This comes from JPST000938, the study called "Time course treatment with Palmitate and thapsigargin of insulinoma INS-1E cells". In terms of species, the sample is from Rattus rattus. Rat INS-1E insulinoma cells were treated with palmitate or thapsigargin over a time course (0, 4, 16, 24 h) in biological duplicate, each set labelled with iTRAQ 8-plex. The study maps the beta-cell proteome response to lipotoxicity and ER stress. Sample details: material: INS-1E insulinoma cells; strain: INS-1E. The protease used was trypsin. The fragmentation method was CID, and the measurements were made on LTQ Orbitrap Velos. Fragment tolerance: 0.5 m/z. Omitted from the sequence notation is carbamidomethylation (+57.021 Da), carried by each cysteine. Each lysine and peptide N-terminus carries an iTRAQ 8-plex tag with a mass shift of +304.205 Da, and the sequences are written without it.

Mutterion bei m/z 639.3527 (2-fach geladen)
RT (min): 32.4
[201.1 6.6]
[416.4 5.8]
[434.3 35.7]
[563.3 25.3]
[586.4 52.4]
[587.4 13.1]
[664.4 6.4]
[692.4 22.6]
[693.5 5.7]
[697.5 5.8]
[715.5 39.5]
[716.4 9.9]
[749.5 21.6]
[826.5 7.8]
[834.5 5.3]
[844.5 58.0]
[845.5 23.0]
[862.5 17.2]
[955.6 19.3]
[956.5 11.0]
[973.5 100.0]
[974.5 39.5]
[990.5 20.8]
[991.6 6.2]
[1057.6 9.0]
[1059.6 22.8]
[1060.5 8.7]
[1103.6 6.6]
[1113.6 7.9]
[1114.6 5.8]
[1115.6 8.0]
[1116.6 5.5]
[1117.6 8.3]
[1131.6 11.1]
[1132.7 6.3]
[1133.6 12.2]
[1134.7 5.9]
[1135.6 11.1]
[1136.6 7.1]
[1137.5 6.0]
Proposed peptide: EEEGIQLR
Posterior probability: 80%
Competing matches: EEEGLQLR (confidence 20%)
Mass alone cannot separate the I and L versions.
Fragment annotation (best match):
ion	m/z
y3	416.4
b1	434.3
b2	563.3
y5	586.4
y5 M+1	587.4
a3	664.4
b3	692.4
b3 M+1	693.5
y6-H2O	697.5
y6	715.5
y6 M+1	716.4
b4	749.5
y7-H2O	826.5
a5	834.5
y7	844.5
y7 M+1	845.5
b5	862.5
b6-NH3	973.5
b6-NH3 M+1	974.5
b6	990.5
b6 M+1	991.6
b7	1103.6